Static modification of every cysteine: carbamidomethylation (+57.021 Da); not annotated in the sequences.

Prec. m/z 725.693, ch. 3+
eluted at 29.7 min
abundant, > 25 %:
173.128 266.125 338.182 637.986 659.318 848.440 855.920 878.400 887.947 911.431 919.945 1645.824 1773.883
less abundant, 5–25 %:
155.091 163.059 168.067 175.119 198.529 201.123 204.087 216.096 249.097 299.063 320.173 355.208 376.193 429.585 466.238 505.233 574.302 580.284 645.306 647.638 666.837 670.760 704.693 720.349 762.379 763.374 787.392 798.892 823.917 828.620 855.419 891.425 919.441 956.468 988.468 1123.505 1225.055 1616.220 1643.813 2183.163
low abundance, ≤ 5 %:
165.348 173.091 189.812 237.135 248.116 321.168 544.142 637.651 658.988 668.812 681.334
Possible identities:
* TVHQNTVTM[Oxidation]LRPFEESGGR (very strong, 99%)
PTMs: oxidation on M9; Formula: C91H147N29O31S; Calculated mass: 2174.0539 Da; Share of listed intensity explained: 44%; Bonds covered: 10 of 18; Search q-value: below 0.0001; Organism: Sordaria macrospora; Precursor neutral mass: 2174.057 Da; Order taken from the database: T1-V2, V7-M9, L10-R11, P12-E14, S16-G18
Matched peaks: 173.128 = a(2), 175.119 = y(1), 201.123 = b(2), 320.173 = b(3)-H2O, 338.182 = b(3), 376.193 = y(4), 466.238 = b(4), 505.233 = y(5), 574.302 = y(10)++, 580.284 = b(5), 658.988 = y(17)+++, 681.334 = b(6), 763.374 = b(7)-NH3, 855.419 = y(15)++, 878.400 = y(8), 891.425 = b(15)-H2O++, 919.441 = y(16)++, 1645.824 = y(15)-CH4SO, 1773.883 = y(16)-CH4SO

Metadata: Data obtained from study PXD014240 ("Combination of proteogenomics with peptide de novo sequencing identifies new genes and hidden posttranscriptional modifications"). The specimen is from Sordaria macrospora. Recorded for this sample: strain: R19027 (wild type); genotype: wild type; genome: PRJNA391581; material: mycelium; time: 7 days; medium: BMM liquid medium; method: trypsin digestion, pH 8. The protease here was trypsin.